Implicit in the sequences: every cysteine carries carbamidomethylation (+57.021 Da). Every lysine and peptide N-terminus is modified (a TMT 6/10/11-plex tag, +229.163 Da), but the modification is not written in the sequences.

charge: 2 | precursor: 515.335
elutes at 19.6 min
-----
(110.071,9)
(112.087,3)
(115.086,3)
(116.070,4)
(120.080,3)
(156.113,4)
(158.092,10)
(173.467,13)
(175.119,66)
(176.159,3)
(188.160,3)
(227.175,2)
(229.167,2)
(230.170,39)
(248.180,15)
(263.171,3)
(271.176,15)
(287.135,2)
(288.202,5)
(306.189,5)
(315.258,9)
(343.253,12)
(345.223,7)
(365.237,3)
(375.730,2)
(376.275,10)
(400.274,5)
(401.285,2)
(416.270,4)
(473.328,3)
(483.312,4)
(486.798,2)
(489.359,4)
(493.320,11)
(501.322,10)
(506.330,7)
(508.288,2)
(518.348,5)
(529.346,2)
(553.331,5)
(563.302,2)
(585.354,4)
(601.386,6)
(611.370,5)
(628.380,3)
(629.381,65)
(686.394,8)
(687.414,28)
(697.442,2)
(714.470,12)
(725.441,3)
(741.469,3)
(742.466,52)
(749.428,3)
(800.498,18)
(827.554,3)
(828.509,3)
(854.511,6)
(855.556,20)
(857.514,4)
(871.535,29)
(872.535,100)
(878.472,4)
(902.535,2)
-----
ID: LGTQILR
Confidence: 80%
Next best: IGTQLLR, 20%
Mass alone cannot separate the I and L versions.
Ion assignments, assuming the first: y1 at 175.119, y2 at 288.202, y3 at 401.285, y4 at 529.346, y6 at 687.414, b1 at 343.253, b2 at 400.274, b3 at 501.322, b4 at 629.381, b5 at 742.466, b6 at 855.556, y1-NH3 at 158.092, y2-NH3 at 271.176, b3-H2O at 483.312, b4-H2O at 611.370, b5-NH3 at 725.441, a1 at 315.258, a3 at 473.328, a4 at 601.386, a5 at 714.470, a6 at 827.554, p-H2O 2+ at 506.330, IL internal at 227.175, GTQ internal at 287.135, Imm-R-NH3 at 112.087, tag ion at 230.170

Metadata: The sample is from Thermochaetoides thermophila. Sample conditions: strain: CGMCC 3.17990; material: mycelium; medium: CCM medium; time: 3 days growth; temperature: 30, 50 and 55 °C mixed in one TMT set; fraction: 13. Cleavage enzyme: trypsin. Fragmentation was carried out by HCD, with Q Exactive Plus as the instrument.